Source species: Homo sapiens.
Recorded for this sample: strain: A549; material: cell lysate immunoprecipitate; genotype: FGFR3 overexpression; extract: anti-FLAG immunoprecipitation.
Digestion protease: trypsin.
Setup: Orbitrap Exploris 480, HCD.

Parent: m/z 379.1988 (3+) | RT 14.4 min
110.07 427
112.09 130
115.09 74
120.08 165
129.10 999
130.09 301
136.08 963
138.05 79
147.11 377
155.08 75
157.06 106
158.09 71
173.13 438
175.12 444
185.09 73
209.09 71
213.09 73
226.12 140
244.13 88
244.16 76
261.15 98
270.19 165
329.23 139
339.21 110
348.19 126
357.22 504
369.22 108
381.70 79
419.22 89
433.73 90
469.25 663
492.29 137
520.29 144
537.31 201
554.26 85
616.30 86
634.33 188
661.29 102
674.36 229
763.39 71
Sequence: RLSYNT[Dehydrated]ASNK (very likely)
Modifications: dehydration on T6
Chemical formula: C48H78N16O16
Precursor mass error: -3.2 ppm
Intensity explained: 54%
Source protein: Large ribosomal subunit protein eL34 (RPL34, P49207)
Fragment assignments: 129.10 = y1-H2O | 136.08 = Imm-Y | 357.22 = b3 | 147.11 = y1 | 130.09 = y1-NH3 | 634.33 = b5 | 270.19 = b2 | 520.29 = b4 | 329.23 = a3 | 492.29 = a4 | 112.09 = Imm-R-NH3 | 348.19 = y3 | 339.21 = b3-H2O | 261.15 = y2 | 419.22 = y4 | 244.13 = y2-NH3 | 616.30 = y6